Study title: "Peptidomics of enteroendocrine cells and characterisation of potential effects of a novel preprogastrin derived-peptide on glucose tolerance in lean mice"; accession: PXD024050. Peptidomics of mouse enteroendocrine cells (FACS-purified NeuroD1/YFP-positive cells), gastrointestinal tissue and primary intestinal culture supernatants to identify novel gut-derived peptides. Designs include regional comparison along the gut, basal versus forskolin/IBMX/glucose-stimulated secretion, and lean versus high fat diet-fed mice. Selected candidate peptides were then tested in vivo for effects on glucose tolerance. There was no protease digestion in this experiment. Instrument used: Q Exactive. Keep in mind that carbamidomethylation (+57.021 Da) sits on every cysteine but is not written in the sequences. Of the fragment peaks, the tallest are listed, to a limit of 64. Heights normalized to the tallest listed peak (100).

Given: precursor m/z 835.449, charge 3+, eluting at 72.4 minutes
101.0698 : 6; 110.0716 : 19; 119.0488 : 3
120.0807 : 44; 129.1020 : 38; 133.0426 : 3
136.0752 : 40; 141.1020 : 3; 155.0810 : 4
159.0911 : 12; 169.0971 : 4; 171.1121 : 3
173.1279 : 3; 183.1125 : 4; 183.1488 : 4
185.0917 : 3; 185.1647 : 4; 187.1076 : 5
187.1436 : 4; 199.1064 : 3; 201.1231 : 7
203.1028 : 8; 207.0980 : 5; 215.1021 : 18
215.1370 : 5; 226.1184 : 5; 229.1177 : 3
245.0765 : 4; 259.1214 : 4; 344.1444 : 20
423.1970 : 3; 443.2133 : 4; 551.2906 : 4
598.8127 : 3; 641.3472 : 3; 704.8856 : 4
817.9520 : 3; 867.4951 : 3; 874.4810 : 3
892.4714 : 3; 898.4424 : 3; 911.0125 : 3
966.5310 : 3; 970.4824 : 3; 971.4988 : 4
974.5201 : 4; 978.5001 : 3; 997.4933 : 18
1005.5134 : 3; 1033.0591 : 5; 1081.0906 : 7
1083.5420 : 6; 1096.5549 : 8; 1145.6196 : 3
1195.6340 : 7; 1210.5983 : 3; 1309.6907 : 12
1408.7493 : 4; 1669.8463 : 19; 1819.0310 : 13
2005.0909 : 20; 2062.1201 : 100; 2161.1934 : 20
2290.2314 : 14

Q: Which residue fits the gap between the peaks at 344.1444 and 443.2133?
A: With a residue mass of 99.0684, valine (V) matches the gap of 99.0689.

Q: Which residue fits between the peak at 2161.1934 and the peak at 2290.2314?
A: The step is 129.0380; glutamate (E) has residue mass 129.0426 and matches it.

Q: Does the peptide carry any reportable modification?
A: No, none.

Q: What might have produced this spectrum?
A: {"VDEVGGEALGRLLVVYPWTQRF": 0.99}

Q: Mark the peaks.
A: {"immonium Q": 101.07, "immonium F": 120.08, "immonium Y": 136.08, "immonium W": 159.09, "int LG": 171.11, "a2": 187.11, "int EV-CO": 201.12, "b2": 215.10, "int EV": 229.12, "int DE": 245.08, "b3": 344.14, "b4": 443.21, "y4": 551.29, "b12 2+": 598.81, "b14 2+": 704.89, "y13 2+": 817.95, "y7": 997.49, "y19 2+": 1081.09, "b11": 1083.54, "y8": 1096.55, "y20 2+": 1145.62, "y9": 1195.63, "b13": 1309.69, "y15": 1819.03, "y17": 2005.09, "y18": 2062.12, "y19": 2161.19, "y20": 2290.23}

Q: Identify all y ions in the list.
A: y4, y7, y8, y9, y13, y15, y17, y18, y19 and y20.

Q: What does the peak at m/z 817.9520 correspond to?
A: The m/z 817.9520 peak is y13 2+, meaning the last 13 residues (GRLLVVYPWTQRF), charge 2+.

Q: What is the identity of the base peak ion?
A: The ion y18 gives the peak at m/z 2062.1201; it corresponds to the last 18 residues (GGEALGRLLVVYPWTQRF), charge 1+.